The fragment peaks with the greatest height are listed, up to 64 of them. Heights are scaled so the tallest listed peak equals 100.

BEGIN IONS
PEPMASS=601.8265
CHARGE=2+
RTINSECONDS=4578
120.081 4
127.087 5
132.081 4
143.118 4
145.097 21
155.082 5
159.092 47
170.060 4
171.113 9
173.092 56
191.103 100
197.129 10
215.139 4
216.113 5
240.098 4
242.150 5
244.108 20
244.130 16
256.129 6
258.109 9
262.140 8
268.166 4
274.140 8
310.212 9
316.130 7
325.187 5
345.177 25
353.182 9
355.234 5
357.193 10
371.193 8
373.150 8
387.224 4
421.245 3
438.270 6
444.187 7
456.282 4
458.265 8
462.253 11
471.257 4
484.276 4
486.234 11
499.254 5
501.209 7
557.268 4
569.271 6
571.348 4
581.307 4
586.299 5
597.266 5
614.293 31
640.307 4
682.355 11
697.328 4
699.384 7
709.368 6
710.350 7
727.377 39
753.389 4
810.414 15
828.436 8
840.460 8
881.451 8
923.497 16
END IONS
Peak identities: 191.103 is y2 | 173.092 is y2-H2O | 159.092 is imm(W) | 727.377 is b6 | 614.293 is b5 | 345.177 is y4-H2O | 244.108 is int GW | 244.130 is y3-H2O | 923.497 is b8-H2O | 486.234 is b4 | 197.129 is int LT-H2O | 357.193 is b3 | 171.113 is b2 | 353.182 is int EQL-H2O | 258.109 is int EQ | 274.140 is int TAT | 458.265 is y5-H2O | 371.193 is int EQL | 262.140 is y3 | 840.460 is b7 | 373.150 is int GWE | 710.350 is b6-NH3 | 316.130 is int WE | 501.209 is int GWEQ | 699.384 is a6 | 444.187 is int WEQ | 256.129 is int TAT-H2O | 709.368 is b6-H2O | 216.113 is int GW-CO | 355.234 is int QLL | 586.299 is a5 | 597.266 is b5-NH3 | 242.150 is int QL | 484.276 is int EQLL | 215.139 is int LT | 571.348 is y6-H2O | 557.268 is int WEQL | 143.118 is a2 | 387.224 is int LTAT | 456.282 is int QLLT | 240.098 is int EQ-H2O
Likeliest peptide: IGWEQLLTATA
Confidence: confident, 99%
Alternatives: -
Share of listed intensity explained: 78%; Backbone bonds with an ion: 8 of 10; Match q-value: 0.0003; Source protein: Alpha-actinin-1-like (LOC116297027, A0A6P8HXB0); Protein positions: 703-713; Cleavage: one end was not made by the enzyme; Order taken from the database: I1-G2, T10-A11

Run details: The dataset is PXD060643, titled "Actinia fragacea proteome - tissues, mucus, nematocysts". Source species: Actinia fragacea. Proteolysis was carried out with trypsin. Instrument: Q Exactive HF; fragmentation: HCD.